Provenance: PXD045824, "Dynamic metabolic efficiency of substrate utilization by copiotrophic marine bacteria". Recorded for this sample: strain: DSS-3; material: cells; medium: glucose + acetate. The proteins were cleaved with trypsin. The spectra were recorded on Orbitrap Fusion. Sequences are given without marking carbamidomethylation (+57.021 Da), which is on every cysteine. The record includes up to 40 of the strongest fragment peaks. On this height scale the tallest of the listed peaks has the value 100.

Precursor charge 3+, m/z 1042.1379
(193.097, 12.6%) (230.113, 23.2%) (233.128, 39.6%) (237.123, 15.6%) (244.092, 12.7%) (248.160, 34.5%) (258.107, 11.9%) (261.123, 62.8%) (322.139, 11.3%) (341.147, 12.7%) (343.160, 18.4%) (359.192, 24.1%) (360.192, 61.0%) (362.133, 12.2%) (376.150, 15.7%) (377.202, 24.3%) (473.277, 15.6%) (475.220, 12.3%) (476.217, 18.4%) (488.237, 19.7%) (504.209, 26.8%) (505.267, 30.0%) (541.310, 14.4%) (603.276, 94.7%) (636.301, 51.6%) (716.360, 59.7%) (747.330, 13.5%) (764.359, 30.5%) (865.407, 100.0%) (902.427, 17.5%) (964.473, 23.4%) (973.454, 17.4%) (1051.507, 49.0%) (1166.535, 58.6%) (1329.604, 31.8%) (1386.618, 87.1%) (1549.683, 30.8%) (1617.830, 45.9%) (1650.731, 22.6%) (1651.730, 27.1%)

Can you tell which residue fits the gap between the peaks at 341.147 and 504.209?
The observed gap, 163.062, agrees with the residue mass of tyrosine (Y), 163.063.

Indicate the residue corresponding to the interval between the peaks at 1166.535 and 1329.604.
The distance between the peaks is 163.069, which fits the residue mass of tyrosine (Y), 163.063.

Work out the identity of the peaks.
248.160 [y2 +TK]; 377.202 [y3 +E]; 636.301 [y5 +MQ]; 764.359 [y6 +Q]; 865.407 [y7 +T]; 964.473 [y8 +V]; 1051.507 [y9 +S]; 1166.535 [y10 +D]; 1329.604 [y11 +Y]; 1386.618 [y12 +G]; 1549.683 [y13 +Y]; 1650.731 [y14 +T]; 244.092 [b3 +GAD]; 341.147 [b4 +P]; 504.209 [b5 +Y]; 603.276 [b6 +V]; 716.360 [b7 +L]; 902.427 [b9 +GE]; 973.454 [b10 +A]; 359.192 [y3-H2O]; 488.237 [y4-NH3]; 747.330 [y6-NH3]; 476.217 [a5]; 230.113 [int. QT]; 233.128 [int. PY-CO]; 258.107 [int. QE]; 261.123 [int. PY]; 322.139 [int. TYG]; 360.192 [int. PYV]; 376.150 [int. DPY]; 473.277 [int. PYVL]; 475.220 [int. DPYV]; 1651.730 [y14 M+1]

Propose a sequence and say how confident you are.
GADPYVLGEASNTAQTYGYDSVTQMQETK
Probability correct: 99%

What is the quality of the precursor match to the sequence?
m/z (calc) = 1042.1399; error = -1.9 ppm.